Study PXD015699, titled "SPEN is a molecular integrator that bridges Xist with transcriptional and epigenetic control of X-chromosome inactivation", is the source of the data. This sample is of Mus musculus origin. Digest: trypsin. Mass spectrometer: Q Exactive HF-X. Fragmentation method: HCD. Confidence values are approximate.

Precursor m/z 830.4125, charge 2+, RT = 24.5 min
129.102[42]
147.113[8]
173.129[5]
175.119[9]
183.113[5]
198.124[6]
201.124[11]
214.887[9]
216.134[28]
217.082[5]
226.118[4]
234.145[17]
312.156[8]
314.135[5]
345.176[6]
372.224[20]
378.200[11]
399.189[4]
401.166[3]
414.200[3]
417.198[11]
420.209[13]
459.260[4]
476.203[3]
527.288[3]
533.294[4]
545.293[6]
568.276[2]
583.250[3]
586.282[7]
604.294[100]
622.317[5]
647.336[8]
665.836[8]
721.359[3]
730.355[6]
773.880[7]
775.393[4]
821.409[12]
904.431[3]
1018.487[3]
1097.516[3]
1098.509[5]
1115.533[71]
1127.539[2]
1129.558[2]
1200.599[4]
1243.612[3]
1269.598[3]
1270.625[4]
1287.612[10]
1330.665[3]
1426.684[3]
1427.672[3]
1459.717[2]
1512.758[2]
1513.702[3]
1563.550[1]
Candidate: LSESKPNENQLGESK
Confidence in the match: very high, 99%
Mods: none; Theoretical neutral mass: 1658.8111 Da; Mass error: -0.4 ppm; Explained intensity: 59%; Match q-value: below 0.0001; Protein's organism: Mus musculus; Residues whose order the peaks leave open: N9-Q10, G12-E13
Marked peaks: {"y1-H2O": 129.10, "y1": 147.11, "a2": 173.13, "b2-H2O": 183.11, "b2": 201.12, "y2-H2O": 216.13, "int SE": 217.08, "y2": 234.15, "b3-H2O": 312.16, "y3-H2O": 345.18, "b4-H2O": 399.19, "b4": 417.20, "y4": 420.21, "b5-H2O": 527.29, "y5": 533.29, "b5": 545.29, "int PNENQ": 583.25, "y11^2+": 622.32, "y12^2+": 665.84, "y13-H2O^2+": 721.36, "y13^2+": 730.36, "y14^2+": 773.88, "y7": 775.39, "p-H2O^2+": 821.41, "y8": 904.43, "y9": 1018.49, "y10-H2O": 1097.52, "y10-NH3": 1098.51, "y10": 1115.53, "b10": 1127.54, "y11": 1243.61, "y12": 1330.67, "b13": 1426.68, "y13": 1459.72, "b14": 1513.70}